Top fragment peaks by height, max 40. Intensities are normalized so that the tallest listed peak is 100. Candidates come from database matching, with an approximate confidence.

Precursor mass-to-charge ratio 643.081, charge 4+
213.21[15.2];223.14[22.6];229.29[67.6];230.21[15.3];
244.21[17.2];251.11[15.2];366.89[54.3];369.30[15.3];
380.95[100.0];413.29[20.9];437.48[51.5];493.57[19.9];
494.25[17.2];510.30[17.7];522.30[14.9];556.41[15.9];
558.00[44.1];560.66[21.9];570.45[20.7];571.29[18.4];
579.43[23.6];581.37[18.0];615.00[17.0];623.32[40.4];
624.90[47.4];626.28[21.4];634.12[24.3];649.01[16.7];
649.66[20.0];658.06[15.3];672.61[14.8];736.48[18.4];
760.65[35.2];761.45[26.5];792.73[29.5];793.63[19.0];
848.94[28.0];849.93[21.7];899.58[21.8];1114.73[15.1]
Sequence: HINEEHILGAISIDKDVDGFHPL
Match probability: 99%
PTMs: none; Matched intensity: 49%; Cleavages seen: 10 of 22; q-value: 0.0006; Protein: Bifunctional protein FolD 2 (FOLD2, Q9LHH7); Species: Arabidopsis thaliana; Termini: one end was not made by the enzyme; Stretches of unproven order: H1-E5, I11-S12, I13-K15, D16-D18, G19-H21, P22-L23
Labelled peaks: [(229.29, "y2"), (380.95, "b6²⁺"), (437.48, "b7²⁺"), (494.25, "b4 or b8²⁺"), (522.30, "b9²⁺"), (558.00, "b10²⁺ or b15³⁺"), (570.45, "y5"), (623.32, "b5"), (649.01, "b12-H2O²⁺"), (658.06, "b12²⁺"), (760.65, "b6"), (792.73, "y15²⁺"), (848.94, "y16²⁺"), (899.58, "y8"), (1114.73, "b10")]

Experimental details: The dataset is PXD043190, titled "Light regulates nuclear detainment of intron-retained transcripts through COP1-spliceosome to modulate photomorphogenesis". Taxon: Arabidopsis thaliana. Experimental condition: genotype: DCS4 overexpression (Flag tag); treatment: immunoprecipitation bait DCS4 (Flag tag). Digest: trypsin. Run on Orbitrap Fusion, fragmented with HCD. The fragment scans are low resolution (about ±0.5 m/z).